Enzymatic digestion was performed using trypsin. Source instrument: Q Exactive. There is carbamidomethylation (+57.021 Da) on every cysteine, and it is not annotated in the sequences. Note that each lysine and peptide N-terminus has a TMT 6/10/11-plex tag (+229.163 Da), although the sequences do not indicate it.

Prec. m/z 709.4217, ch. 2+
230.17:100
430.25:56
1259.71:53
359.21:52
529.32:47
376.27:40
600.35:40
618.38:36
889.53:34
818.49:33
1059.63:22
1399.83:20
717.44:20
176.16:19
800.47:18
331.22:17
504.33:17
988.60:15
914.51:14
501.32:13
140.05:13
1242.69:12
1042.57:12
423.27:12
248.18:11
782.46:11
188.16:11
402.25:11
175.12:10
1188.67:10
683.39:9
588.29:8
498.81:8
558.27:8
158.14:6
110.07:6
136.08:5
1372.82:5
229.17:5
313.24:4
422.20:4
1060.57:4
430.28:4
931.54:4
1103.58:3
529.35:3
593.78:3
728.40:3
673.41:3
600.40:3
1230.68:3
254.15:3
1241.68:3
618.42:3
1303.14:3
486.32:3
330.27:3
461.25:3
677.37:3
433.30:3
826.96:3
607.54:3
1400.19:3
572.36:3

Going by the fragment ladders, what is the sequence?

Precursor (2+) at m/z 709.4217: neutral mass 1416.829 Da.

The y series is read from the C-terminus and starts from water plus a proton (19.018):
y1 376.27: +357.25 = K(+229.16)
y2 504.33: +128.06 = Q
y3 618.38: +114.05 = N
y4 717.44: +99.06 = V
y5 818.49: +101.05 = T
y6 889.53: +71.04 = A
y7 988.60: +99.07 = V
y8 1059.63: +71.03 = A
Remaining mass between the last y ion and MH+: 358.21 = E with the terminal +229.16

The b-ion series, read from the N-terminus, with a start of 1.007 (one proton):
b1 359.21: +358.20 = E with the terminal +229.16
b2 430.25: +71.04 = A
b3 529.32: +99.07 = V
b4 600.35: +71.03 = A
b6 800.47: +200.12 = a gap that fits L/I + S, or T + V (order open)
b7 914.51: +114.04 = N
b8 1042.57: +128.06 = Q
From the end of the b ladder to the whole peptide (MH+, less water): 357.26 = K(+229.16)

Matched to EAVATVNQK, 1416.834 Da calc.

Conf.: 99%
Peak labels:
376.27,y1
504.33,y2
618.38,y3
717.44,y4
818.49,y5
889.53,y6
988.60,y7
1059.63,y8
359.21,b1
430.25,b2
529.32,b3
600.35,b4
800.47,b6
914.51,b7
1042.57,b8
486.32,y2-H2O
683.39,b5-H2O
782.46,b6-H2O
331.22,a1
402.25,a2
501.32,a3
572.36,a4
230.17,intact tag